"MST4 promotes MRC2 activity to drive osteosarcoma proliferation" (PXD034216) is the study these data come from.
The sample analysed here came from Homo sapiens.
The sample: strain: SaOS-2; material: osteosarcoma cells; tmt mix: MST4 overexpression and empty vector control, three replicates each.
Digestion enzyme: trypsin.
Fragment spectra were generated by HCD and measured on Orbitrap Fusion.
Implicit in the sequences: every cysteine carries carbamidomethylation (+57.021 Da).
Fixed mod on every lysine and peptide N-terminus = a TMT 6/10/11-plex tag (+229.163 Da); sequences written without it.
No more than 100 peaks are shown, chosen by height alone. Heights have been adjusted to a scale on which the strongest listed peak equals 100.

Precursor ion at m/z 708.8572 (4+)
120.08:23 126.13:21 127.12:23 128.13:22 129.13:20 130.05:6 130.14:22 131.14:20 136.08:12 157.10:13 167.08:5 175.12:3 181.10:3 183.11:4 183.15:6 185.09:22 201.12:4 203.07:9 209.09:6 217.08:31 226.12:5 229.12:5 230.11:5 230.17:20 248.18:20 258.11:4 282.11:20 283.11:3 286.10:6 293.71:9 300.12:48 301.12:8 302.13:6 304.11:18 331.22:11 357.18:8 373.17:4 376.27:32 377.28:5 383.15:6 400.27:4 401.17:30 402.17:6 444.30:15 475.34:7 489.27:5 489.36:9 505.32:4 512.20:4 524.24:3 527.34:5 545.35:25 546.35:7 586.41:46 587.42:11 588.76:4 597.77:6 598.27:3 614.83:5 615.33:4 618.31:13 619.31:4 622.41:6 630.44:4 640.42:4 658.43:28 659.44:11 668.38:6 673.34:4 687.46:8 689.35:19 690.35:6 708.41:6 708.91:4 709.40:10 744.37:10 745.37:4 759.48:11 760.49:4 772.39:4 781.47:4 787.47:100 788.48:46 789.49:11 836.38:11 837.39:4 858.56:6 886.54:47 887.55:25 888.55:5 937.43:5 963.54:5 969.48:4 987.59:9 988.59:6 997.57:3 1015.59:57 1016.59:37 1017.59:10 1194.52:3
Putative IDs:
1. MQEAM[Oxidation]TQEVSDVFSDTTTPIK: 99%
Modified residues: oxidation on M5
Molecular formula: C115[13C]8H200N26[15N]2O43S2
Precursor error: +0.8 ppm
Share of listed intensity explained: 28%
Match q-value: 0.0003
Protein match: Vinculin (VCL, P18206)
Organism: Homo sapiens
Stretches of unproven order: M1-Q2, Q7-E8, V9-T17
Fragment ions: imm. F 120.08 | tag reporter 126.13 | tag reporter 127.12 | tag reporter 128.13 | tag reporter 129.13 | tag reporter 130.14 | tag reporter 131.14 | cleaved tag 230.17 | y3 2+ 293.71 | y1 376.27 | y1 M+1 377.28 | b2 489.27 | y2 489.36 | y3 586.41 | b3 618.31 | b3 M+1 619.31 | y4 687.46 | b4 689.35 | b4 M+1 690.35 | b5-CH4SO 772.39 | b5 836.38 | b5 M+1 837.39 | b6 937.43 | b8 1194.52